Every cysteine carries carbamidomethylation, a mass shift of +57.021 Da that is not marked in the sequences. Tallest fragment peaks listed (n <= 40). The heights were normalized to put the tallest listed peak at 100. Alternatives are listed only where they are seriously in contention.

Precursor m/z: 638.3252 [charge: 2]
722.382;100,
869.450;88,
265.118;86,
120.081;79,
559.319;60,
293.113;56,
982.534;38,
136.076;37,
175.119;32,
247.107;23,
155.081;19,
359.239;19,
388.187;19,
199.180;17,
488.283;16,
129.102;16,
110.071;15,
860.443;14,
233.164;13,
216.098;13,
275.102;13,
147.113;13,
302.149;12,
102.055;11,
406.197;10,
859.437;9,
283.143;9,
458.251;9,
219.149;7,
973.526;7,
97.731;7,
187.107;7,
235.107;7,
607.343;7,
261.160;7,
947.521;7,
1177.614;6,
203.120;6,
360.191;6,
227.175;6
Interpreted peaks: y1 +R = 175.119; y3 +AL = 359.239; y4 +E = 488.283; y5 +A = 559.319; y6 +Y = 722.382; y7 +F = 869.450; y8 +L = 982.534; b2 +EY = 293.113; b3 +L = 406.197; b2-18 = 275.102; b3-18 = 388.187; a1 = 102.055; a2 = 265.118; LF-28 internal = 233.164; YA internal = 235.107; LF internal = 261.160; imm F = 120.081; imm Y = 136.076
Proposed peptides:
#1 EYLFYAEALR via the M+1 peak [very likely]
Chemical formula: C61H87N13O17
Monoisotopic mass: 1273.6343 Da
Explained intensity: 75%
Bond coverage: 7 of 9
Observed mass: 1274.636 Da (M+1 peak)
Order taken from the database: E1-Y2, A8-L9

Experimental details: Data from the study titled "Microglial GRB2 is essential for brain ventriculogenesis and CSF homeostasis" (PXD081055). Sample from Mus musculus. Conditions of this sample: material: whole brain; genotype: microglia-specific Grb2 knockout (Cx3cr1-Cre Grb2 fl/fl); health: hydrocephalus. Protease used: trypsin. Tandem mass spectra were obtained on Q Exactive Plus by means of HCD fragmentation.